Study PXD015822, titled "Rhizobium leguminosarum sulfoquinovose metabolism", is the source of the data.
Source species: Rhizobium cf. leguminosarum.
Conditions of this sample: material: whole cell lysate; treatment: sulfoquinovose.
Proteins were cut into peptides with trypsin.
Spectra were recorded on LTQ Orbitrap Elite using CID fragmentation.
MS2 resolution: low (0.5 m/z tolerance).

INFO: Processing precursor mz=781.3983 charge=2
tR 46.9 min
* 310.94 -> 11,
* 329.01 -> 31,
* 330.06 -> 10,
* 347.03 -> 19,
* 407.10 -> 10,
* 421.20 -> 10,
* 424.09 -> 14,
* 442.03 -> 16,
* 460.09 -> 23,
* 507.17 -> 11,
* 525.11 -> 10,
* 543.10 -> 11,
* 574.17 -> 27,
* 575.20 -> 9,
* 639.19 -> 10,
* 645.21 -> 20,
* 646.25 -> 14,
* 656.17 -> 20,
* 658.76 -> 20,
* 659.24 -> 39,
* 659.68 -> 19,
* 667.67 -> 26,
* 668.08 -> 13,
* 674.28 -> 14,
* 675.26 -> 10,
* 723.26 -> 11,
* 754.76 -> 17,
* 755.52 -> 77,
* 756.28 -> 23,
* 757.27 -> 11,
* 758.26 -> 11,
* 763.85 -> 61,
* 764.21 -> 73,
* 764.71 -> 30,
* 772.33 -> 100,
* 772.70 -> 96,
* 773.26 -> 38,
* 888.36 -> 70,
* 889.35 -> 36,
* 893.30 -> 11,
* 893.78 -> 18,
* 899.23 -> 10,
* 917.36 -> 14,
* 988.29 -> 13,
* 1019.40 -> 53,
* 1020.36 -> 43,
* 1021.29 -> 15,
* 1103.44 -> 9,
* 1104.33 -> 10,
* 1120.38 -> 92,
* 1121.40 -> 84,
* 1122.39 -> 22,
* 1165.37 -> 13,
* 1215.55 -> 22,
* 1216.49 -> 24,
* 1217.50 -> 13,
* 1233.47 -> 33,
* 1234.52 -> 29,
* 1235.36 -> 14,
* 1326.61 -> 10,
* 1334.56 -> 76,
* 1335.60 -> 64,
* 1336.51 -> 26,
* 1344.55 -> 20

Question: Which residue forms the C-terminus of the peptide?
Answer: K = lysine.

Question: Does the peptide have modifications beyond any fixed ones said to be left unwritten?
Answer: No, nothing to report.

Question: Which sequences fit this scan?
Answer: VQTLTMDQANLEAK
How sure: 0.99
Alternatives: none in contention

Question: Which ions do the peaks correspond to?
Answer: [(310.94, "b3-H2O"), (329.01, "b3"), (347.03, "y3"), (424.09, "b4-H2O"), (442.03, "b4"), (460.09, "y4"), (525.11, "b5-H2O"), (543.10, "b5"), (574.17, "y5"), (575.20, "y5 isotope"), (645.21, "y6"), (656.17, "b6-H2O"), (667.67, "y12^2+"), (674.28, "b6"), (772.33, "precursor-H2O^2+"), (773.26, "y7"), (888.36, "y8"), (889.35, "y8 isotope"), (899.23, "b8-H2O"), (917.36, "b8"), (988.29, "b9"), (1019.40, "y9"), (1020.36, "y9 isotope"), (1120.38, "y10"), (1215.55, "b11"), (1216.49, "y11-NH3"), (1217.50, "y11-NH3 isotope"), (1233.47, "y11"), (1234.52, "y11 isotope"), (1334.56, "y12"), (1335.60, "y12 isotope"), (1344.55, "b12")]

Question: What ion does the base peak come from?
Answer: Ion precursor-H2O^2+ is the peak at m/z 772.33: the whole peptide after loss of water.